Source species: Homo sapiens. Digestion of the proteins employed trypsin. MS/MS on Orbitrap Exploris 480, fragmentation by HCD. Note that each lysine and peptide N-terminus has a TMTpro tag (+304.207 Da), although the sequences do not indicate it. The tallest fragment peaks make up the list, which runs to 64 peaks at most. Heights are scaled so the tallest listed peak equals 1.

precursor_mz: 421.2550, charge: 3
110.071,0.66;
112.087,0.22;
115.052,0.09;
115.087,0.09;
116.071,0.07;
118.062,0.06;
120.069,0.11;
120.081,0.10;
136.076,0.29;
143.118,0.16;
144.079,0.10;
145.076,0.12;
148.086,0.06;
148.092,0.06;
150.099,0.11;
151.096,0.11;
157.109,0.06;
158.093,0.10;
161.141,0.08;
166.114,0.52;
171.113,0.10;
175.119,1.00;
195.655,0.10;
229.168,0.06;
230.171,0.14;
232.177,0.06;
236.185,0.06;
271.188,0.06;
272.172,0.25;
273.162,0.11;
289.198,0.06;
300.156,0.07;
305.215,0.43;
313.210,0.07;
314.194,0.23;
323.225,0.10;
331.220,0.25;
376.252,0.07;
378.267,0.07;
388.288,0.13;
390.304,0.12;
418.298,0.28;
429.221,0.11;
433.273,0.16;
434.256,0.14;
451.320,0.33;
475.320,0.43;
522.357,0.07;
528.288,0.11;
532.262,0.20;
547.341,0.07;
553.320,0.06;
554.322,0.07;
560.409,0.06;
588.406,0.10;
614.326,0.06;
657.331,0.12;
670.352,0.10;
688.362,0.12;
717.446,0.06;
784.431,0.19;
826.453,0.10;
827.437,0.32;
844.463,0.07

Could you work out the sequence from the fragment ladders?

Neutral precursor mass: 1260.743 Da, from m/z 421.2550 at charge 3+.

The y ions, taken from the C-terminus, build up from water plus a proton (19.018):
y1 175.119: +156.101 = R
y2 331.220: +156.101 = R
y 844.463: +513.243 = a gap, left open
The gap from the last y ion to the whole peptide (MH+) is 417.29, which corresponds to L/I with the terminal +304.21

Beginning at a proton (1.007), read the b ions from the N-terminus:
b1 418.298: +417.291 = L/I with the terminal +304.21
b2 475.320: +57.022 = G
b3 588.406: +113.086 = L/I
b4 717.446: +129.040 = E

Given the precursor mass, the b ion at 717.446 and the y ion at 331.220 break bonds that are 214.09 apart: a gap that may be D + V (this step gives no order)

These singly charged ions give only part of the sequence: LGLE(214.09 Da)RR. L = Leu or Ile.

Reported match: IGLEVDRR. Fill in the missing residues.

214.09 = VD (calculated 214.095)
The whole peptide comes to 1260.747 Da, against 1260.743 measured.

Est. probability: 99%
Ions assigned: immonium R-NH3 112.087, internal GL-CO 143.118, y1-H2O+ 157.109, y1-NH3+ 158.093, y2++ 166.114, internal GL 171.113, y1+ 175.119, y4++ 273.162, internal GLE 300.156, cleaved tag 305.215, y2-H2O+ 313.210, y2-NH3+ 314.194, y2+ 331.220, a1+ 390.304, b1+ 418.298, y3-NH3+ 429.221, b2+ 475.320, y4-NH3+ 528.288, a3+ 560.409, b3+ 588.406, y5-NH3+ 657.331, b4+ 717.446, y7-H2O+ 826.453, y7-NH3+ 827.437, y7+ 844.463